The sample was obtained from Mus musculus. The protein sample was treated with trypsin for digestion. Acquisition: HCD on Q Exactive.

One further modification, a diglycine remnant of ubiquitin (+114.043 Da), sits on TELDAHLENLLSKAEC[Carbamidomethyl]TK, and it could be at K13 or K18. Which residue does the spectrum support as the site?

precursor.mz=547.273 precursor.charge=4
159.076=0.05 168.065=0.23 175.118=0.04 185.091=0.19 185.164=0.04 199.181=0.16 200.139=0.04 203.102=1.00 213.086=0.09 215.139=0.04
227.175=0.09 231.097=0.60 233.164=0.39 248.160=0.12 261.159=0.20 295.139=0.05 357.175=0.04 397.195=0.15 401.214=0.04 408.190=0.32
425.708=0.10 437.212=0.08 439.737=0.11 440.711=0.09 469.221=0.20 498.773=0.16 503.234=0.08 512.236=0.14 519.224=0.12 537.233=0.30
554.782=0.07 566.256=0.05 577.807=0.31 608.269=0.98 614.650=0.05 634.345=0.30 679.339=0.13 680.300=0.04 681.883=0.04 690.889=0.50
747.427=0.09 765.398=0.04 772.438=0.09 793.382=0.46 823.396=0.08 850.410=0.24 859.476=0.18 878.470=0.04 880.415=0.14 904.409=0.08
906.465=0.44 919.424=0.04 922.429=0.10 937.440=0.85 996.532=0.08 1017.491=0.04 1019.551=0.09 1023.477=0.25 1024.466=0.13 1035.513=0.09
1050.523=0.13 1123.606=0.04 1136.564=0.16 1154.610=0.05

Compatible with y(3) at 408.190, y(4) at 537.233 and y(5) at 608.269: K13. Not compatible: K18. Result: site K13, TELDAHLENLLSK[GG]AEC[Carbamidomethyl]TK.

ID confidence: very high, 99%
Peak identities: 199.181 internal-LL-CO | 203.102 a(2) | 213.086 b(2)-H2O | 227.175 internal-LL | 231.097 b(2) | 248.160 y(2) | 357.175 internal-LEN | 401.214 internal-SK[GG]A | 408.190 y(3) | 425.708 y(6)^2+ | 437.212 internal-LDAH | 469.221 y(7)^2+ | 503.234 b(9)-H2O^2+ | 512.236 b(9)^2+ | 519.224 y(4)-H2O | 537.233 y(4) | 608.269 y(5) | 850.410 y(6) | 919.424 y(7)-H2O | 937.440 y(7) | 1023.477 b(9) | 1050.523 y(8) | 1136.564 b(10)